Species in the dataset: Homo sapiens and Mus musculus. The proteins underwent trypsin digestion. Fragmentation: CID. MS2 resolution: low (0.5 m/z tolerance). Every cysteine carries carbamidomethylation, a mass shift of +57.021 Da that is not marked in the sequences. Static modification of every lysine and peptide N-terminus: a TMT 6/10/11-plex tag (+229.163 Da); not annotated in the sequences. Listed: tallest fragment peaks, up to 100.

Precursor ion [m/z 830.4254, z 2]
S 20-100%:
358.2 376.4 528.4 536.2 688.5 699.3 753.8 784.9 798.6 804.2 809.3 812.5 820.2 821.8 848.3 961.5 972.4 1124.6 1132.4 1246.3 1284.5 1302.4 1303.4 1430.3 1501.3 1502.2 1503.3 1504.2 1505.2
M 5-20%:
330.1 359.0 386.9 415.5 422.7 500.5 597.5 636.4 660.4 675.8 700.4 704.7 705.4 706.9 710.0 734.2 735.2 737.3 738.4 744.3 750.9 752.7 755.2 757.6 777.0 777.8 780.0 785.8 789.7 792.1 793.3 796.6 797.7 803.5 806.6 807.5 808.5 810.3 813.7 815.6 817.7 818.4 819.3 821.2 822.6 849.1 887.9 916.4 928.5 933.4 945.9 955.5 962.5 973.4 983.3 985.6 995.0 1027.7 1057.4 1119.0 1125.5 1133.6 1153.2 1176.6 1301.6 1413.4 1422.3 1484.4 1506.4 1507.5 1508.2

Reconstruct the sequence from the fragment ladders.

Since the precursor at m/z 830.4254 has charge 2+, its neutral mass is 1658.836 Da.

y series read C-terminus first; origin at water plus a proton (19.018):
y1 376.4: +357.4 = K(+229.16)
y2 536.2: +159.8 = C(+57.02)
y3 699.3: +163.1 = Y
y4 812.5: +113.2 = L/I
y5 972.4: +159.9 = C(+57.02)
y6 1132.4: +160.0 = C(+57.02)
y8 1302.4: +170.0 = a gap, perhaps A + V, or G + L/I
End of the y ladder to MH+: 357.4 = Q with the terminal +229.16

b fragments, read from the N-terminus, starting with one proton (1.007):
b1 358.2: +357.2 = Q with the terminal +229.16
b3 528.4: +170.2 = a gap, perhaps A + V, or G + L/I
b4 688.5: +160.1 = C(+57.02)
b5 848.3: +159.8 = C(+57.02)
b6 961.5: +113.2 = L/I
b7 1124.6: +163.1 = Y
b8 1284.5: +159.9 = C(+57.02)
The gap from the last b ion to the whole peptide (MH+, less water) is 357.3, which corresponds to K(+229.16)

So far the sequence reads Q[gap 170.2]CCLYCK, with masses in place of the unread parts. Any L could be I.

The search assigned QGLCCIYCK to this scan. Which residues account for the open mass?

Gap 170.2 -> GL (170.106)
Its calculated mass is 1658.835 Da, and the precursor gives 1658.836.

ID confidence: near certain, 99%
Matched peaks:
- 330.1: a1
- 358.2: b1
- 376.4: y1
- 528.4: b3
- 536.2: y2
- 688.5: b4
- 699.3: y3
- 700.4: y3 iso1
- 812.5: y4
- 821.8: precursor-H2O++
- 848.3: b5
- 849.1: b5 iso1
- 955.5: y5-NH3
- 961.5: b6
- 962.5: b6 iso1
- 972.4: y5
- 973.4: y5 iso1
- 1124.6: b7
- 1125.5: b7 iso1
- 1132.4: y6
- 1284.5: b8
- 1302.4: y8
- 1303.4: y8 iso1